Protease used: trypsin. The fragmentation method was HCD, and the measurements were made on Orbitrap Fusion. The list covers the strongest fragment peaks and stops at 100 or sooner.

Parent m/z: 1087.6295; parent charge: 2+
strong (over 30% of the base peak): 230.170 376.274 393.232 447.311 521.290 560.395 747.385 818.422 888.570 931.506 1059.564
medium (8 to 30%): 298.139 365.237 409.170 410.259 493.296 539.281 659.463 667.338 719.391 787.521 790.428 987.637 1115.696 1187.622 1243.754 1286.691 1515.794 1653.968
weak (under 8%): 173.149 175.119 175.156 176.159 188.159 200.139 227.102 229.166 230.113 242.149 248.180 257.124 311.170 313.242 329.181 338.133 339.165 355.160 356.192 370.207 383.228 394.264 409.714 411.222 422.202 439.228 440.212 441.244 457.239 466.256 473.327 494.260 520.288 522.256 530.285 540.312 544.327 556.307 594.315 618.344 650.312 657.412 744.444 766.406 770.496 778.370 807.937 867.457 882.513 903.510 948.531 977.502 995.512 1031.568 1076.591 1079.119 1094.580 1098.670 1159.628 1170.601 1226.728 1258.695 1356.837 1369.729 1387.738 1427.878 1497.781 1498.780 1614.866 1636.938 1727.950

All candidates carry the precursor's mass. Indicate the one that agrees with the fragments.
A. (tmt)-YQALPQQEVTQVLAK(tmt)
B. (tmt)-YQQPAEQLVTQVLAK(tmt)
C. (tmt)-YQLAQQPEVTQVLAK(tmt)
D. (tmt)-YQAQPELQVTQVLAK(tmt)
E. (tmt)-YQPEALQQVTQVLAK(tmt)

Answer: E ((tmt)-YQPEALQQVTQVLAK(tmt)).

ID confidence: 99%
Fragment ions:
227.102  int PE
230.113  int TQ
230.170  cleaved tag
242.149  int LQ
257.124  int QQ
298.139  int PEA
311.170  int QVT-H2O
329.181  int QVT
355.160  int QPE
356.192  int QQV
365.237  a(1)
370.207  int LQQ
376.274  y(1)
393.232  b(1)
411.222  int PEAL
441.244  int ALQQ
447.311  y(2)
457.239  int QQVT
493.296  a(2)
521.290  b(2)
539.281  int PEALQ
560.395  y(3)
618.344  b(3)
659.463  y(4)
667.338  int PEALQQ
719.391  a(4)
747.385  b(4)
770.496  y(5)-NH3
787.521  y(5)
790.428  a(5)
818.422  b(5)
882.513  y(14)-H2O 2+
888.570  y(6)
903.510  a(6)
931.506  b(6)
987.637  y(7)
1031.568  a(7)
1059.564  b(7)
1079.119  precursor-NH3 2+
1098.670  y(8)-NH3
1115.696  y(8)
1159.628  a(8)
1170.601  b(8)-NH3
1187.622  b(8)
1226.728  y(9)-NH3
1243.754  y(9)
1258.695  a(9)
1286.691  b(9)
1356.837  y(10)
1369.729  b(10)-H2O
1387.738  b(10)
1427.878  y(11)
1497.781  b(11)-H2O
1498.780  b(11)-NH3
1515.794  b(11)
1614.866  b(12)
1636.938  y(13)-NH3
1653.968  y(13)
1727.950  b(13)